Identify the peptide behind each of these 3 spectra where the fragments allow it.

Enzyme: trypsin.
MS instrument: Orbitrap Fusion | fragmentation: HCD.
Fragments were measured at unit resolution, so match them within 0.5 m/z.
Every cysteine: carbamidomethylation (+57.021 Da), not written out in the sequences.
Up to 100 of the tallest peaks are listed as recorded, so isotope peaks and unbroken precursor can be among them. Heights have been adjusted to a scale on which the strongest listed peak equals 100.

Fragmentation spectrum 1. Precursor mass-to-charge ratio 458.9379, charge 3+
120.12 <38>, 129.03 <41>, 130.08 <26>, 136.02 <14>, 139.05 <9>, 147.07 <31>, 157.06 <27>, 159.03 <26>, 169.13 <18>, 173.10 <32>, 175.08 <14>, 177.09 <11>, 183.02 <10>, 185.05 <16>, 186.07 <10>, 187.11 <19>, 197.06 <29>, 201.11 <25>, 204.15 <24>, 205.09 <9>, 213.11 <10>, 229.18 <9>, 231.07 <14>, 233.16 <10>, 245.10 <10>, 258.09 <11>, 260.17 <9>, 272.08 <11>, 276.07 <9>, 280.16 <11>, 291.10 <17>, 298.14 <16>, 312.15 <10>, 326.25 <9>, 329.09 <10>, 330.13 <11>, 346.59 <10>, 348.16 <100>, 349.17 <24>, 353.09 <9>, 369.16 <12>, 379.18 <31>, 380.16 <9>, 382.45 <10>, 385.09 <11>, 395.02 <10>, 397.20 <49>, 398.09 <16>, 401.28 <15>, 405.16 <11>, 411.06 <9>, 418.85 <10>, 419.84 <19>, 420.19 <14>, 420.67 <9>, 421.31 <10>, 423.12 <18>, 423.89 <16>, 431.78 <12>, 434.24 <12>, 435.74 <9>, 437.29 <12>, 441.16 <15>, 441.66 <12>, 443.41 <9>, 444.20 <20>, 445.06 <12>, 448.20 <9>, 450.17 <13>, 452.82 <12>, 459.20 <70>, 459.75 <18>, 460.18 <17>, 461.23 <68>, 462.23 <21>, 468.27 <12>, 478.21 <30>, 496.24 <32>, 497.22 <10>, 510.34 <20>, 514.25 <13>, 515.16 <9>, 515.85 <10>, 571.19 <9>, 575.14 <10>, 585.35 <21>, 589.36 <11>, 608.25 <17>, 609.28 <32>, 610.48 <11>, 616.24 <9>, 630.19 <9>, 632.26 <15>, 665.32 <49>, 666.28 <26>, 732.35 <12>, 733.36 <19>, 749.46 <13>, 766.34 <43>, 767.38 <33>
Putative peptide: VPVTVLTGFLGSGK
Match probability: 50%
Close rivals: VPVTVITGFLGSGK - 50%
The sequence fits with Ile and with Leu.
Ions assigned for the first candidate:
147.07  y1
204.15  y2
291.10  y3
348.16  y4
461.23  y5
608.25  y6
665.32  y7
766.34  y8
197.06  b2
397.20  b4
496.24  b5
609.28  b6
514.25  b10++
129.03  y1-H2O
187.11  y2-NH3
330.13  y4-H2O
379.18  b4-H2O
478.21  b5-H2O
169.13  a2
120.12  imm F
380.16  b4-H2O M+1
398.09  b4 M+1
462.23  y5 M+1
497.22  b5 M+1
610.48  b6 M+1
666.28  y7 M+1

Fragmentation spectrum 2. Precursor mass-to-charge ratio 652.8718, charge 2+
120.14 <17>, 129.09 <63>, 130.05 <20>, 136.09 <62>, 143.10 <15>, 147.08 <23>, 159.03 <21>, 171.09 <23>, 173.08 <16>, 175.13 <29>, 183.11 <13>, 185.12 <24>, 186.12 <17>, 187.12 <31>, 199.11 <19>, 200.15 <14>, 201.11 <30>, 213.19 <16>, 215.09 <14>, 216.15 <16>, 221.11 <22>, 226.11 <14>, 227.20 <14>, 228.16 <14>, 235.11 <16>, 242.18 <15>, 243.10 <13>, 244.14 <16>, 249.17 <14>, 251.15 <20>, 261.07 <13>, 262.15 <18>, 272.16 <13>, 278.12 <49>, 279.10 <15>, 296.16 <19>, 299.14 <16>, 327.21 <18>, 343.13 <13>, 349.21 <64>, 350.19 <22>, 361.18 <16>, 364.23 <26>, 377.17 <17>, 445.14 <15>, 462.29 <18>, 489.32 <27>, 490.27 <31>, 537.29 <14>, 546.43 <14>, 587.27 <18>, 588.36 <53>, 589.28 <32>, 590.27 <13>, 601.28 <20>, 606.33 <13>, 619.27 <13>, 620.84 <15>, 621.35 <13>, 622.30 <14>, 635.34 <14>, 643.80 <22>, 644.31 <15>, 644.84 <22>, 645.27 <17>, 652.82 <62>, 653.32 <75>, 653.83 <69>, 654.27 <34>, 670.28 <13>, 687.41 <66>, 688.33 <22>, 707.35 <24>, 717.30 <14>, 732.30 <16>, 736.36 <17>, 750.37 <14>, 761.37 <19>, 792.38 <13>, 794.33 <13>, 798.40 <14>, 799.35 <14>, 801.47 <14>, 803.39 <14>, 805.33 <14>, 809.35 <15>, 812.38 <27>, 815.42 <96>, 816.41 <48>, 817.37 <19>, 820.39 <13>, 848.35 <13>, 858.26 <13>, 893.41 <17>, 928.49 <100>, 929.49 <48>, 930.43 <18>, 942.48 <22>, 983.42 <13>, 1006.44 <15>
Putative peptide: YGGVLQVVQVSR
Match probability: 99%
Close rivals: nothing close
Ions assigned:
175.13  y1
262.15  y2
361.18  y3
489.32  y4
588.36  y5
687.41  y6
815.42  y7
928.49  y8
221.11  b2
278.12  b3
377.17  b4
490.27  b5
717.30  b7
244.14  y2-H2O
601.28  b6-NH3
349.21  a4
462.29  a5
798.40  b8-H2O or y7-NH3
643.80  precursor-H2O++
688.33  y6 M+1
929.49  y8 M+1

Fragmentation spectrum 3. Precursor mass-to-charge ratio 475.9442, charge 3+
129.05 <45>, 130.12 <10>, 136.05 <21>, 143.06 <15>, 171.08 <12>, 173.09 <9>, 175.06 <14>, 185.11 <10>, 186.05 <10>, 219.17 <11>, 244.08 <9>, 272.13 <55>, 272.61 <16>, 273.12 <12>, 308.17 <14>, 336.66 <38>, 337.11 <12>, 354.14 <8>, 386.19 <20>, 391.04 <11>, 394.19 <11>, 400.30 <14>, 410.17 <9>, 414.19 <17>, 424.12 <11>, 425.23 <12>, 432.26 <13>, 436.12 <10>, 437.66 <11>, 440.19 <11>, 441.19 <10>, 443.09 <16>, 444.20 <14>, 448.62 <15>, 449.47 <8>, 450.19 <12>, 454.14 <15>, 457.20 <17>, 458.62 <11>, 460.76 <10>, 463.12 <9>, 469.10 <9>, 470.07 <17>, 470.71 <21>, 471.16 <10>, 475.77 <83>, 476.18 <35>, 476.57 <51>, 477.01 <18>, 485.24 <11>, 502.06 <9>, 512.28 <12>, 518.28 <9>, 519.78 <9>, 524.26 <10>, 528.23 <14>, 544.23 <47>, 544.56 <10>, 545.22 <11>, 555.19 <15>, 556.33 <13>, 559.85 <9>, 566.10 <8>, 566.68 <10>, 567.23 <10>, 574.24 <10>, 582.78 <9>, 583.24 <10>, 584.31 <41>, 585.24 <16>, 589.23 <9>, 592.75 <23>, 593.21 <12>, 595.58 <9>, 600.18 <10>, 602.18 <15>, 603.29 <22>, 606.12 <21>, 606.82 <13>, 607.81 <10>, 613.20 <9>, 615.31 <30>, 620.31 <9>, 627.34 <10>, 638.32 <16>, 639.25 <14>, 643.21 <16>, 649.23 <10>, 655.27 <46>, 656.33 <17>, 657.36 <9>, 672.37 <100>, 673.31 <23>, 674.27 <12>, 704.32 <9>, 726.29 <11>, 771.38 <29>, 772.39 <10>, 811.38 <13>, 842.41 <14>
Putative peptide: KIENVAVGAGSKPR
Match probability: 99%
Close rivals: nothing close
Ions assigned:
175.06  y1
272.13  y2
400.30  y3
544.23  y5
615.31  y6
672.37  y7
336.66  y7++
771.38  y8
386.19  y8++
842.41  y9
528.23  y11++
592.75  y12++
485.24  b4
584.31  b5
655.27  b6
811.38  b8
354.14  b3-NH3
567.23  b5-NH3
638.32  b6-NH3
585.24  b5 M+1
656.33  b6 M+1
673.31  y7 M+1
772.39  y8 M+1